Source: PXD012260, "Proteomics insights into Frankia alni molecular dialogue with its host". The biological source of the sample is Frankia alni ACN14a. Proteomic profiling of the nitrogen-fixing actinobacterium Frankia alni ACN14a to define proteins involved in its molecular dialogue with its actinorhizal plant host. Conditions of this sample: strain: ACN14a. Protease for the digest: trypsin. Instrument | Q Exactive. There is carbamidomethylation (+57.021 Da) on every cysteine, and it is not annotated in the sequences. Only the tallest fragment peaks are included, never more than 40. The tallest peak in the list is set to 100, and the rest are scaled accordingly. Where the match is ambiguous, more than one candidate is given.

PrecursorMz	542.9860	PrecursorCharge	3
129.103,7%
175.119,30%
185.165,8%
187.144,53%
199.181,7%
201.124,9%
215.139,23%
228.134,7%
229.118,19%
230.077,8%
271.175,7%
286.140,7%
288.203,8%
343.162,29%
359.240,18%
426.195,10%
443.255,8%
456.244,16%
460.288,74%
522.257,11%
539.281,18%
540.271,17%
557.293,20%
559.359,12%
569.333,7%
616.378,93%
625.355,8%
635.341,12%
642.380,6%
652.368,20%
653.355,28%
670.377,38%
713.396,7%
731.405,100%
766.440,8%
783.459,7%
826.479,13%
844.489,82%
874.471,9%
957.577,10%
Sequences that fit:
1. TLLDNLIIDGVTAIR (very strong, 99%)
PTMs: none; Chemical formula: C72H127N19O23; Calculated mass: 1625.9352 Da; Explained intensity: 91%; Bonds covered: 12 of 14; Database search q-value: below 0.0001; From protein: Uncharacterized protein (FRAAL0733, Q0RSQ4); Location: 292-306; Species: Frankia alni; Order taken from the database: T1-L2, L3-D4
Peak labels: 175.119: y(1)+; 187.144: a(2)+; 201.124: int(VT); 215.139: b(2)+; 228.134: int(NL); 229.118: int(LD); 230.077: int(DN); 271.175: y(2)-NH3+; 286.140: int(IDG); 288.203: y(2)+; 343.162: int(LDN); 359.240: y(3)+; 443.255: b(4)+; 456.244: int(LLDN); 460.288: y(4)+; 539.281: b(5)-H2O+; 540.271: b(5)-NH3+; 557.293: b(5)+; 559.359: y(5)+; 616.378: y(6)+; 642.380: a(6)+; 652.368: b(6)-H2O+; 653.355: b(6)-NH3+; 670.377: b(6)+; 713.396: y(7)-H2O+; 731.405: y(7)+; 766.440: b(7)-NH3+; 783.459: b(7)+; 826.479: y(8)-H2O+; 844.489: y(8)+; 957.577: y(9)+